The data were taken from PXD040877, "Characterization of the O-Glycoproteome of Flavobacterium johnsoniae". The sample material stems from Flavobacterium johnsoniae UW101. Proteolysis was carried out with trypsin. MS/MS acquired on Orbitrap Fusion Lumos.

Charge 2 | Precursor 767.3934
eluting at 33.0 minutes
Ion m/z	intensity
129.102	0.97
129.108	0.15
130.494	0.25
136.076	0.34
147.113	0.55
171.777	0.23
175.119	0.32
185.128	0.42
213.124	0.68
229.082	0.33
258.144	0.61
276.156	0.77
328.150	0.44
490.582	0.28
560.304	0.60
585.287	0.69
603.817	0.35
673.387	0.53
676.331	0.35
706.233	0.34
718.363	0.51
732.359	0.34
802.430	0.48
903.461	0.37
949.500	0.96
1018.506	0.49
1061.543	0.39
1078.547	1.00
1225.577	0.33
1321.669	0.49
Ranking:
- [Delta:H(2)C(2)]-VSDKEFEIGNIEK - 0.90
Modified residues: an acetaldehyde adduct on the N-terminus
Calculated monoisotopic mass: 1532.7722 Da
Explained intensity: 68%
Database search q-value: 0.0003
Protein match: Uncharacterized protein (Fjoh_3246, A5FEV3)
Residues: 2540-2552
Organism: Flavobacterium johnsoniae
Precursor neutral mass: 1532.772 Da
Peak labels: y9 at 1078.547, y1-H2O at 129.102, y8 at 949.500, y2 at 276.156, b5 at 585.287, b2 at 213.124, y2-H2O at 258.144, y5 at 560.304, y1 at 147.113, y6 at 673.387, y11 at 1321.669, y7 at 802.430, b3 at 328.150, a2 at 185.128, y10(2+) at 603.817, b6 at 732.359